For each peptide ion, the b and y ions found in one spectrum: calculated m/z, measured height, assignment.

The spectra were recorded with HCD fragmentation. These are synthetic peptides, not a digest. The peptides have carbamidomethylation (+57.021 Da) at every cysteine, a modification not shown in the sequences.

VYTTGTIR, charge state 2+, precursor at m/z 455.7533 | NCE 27
175.119	2	y1
263.139	19	b2
274.164	1	y5^2+
364.187	3	b3
389.251	1	y3
446.272	13	y4
547.320	23	y5
648.367	100	y6
811.431	20	y7

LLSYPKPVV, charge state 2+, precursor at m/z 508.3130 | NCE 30
118.086	19	y1
217.155	3	y2
227.175	67	b2
270.181	4	y5^2+
314.207	68	y3
351.713	2	y6^2+
400.239	2	b7^2+
442.302	8	y4
451.771	2	y8^2+
539.355	91	y5
702.419	21	y6
789.451	100	y7
898.540	7	b8
902.535	14	y8

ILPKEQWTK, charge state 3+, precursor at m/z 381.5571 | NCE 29
147.113	15	y1
227.175	10	b2
248.160	7	y2
410.222	11	y6^2+
434.240	7	y3
458.748	100	y7^2+
515.290	7	y8^2+
562.298	5	y4
691.341	33	y5
819.436	27	y6
916.489	3	y7